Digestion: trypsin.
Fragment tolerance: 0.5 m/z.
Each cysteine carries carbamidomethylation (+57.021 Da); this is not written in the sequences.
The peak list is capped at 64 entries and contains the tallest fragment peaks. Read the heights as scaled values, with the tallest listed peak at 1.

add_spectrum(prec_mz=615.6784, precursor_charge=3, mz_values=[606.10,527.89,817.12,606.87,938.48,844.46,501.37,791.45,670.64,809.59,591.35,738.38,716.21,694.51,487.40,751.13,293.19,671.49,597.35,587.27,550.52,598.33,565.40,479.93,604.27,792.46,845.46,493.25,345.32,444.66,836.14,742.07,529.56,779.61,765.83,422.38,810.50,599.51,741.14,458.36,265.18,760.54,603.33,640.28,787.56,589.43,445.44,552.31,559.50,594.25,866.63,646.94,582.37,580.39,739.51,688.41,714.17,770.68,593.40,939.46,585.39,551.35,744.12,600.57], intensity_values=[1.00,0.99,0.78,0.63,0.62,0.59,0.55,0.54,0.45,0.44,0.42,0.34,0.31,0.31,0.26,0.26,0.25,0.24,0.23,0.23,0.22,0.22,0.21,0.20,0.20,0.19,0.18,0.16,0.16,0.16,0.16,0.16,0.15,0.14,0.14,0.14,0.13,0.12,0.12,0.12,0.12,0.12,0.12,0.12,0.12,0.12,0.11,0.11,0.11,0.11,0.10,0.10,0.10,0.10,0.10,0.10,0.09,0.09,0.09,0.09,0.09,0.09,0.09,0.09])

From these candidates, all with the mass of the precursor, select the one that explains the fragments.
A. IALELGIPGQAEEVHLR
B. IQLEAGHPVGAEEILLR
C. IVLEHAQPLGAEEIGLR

(C)
b and y ions with a match: 4 for A, 5 for B and 21 for C.

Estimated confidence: confident, 99%
Identified fragments:
| m/z | ion |
|---|---|
| 345.32 | y3 |
| 444.66 | b8^2 |
| 458.36 | y4 |
| 501.37 | b9^2 |
| 527.89 | y10^2 |
| 565.40 | b11^2 |
| 587.27 | y5 |
| 694.51 | b13^2 |
| 716.21 | y6 |
| 751.13 | b14^2 |
| 760.54 | y14^2 |
| 779.61 | b15^2 |
| 787.56 | y7 |
| 791.45 | b7 |
| 792.46 | b7+i |
| 817.12 | y15^2 |
| 836.14 | b16^2 |
| 844.46 | y8 |
| 845.46 | y8+i |
| 866.63 | y16^2 |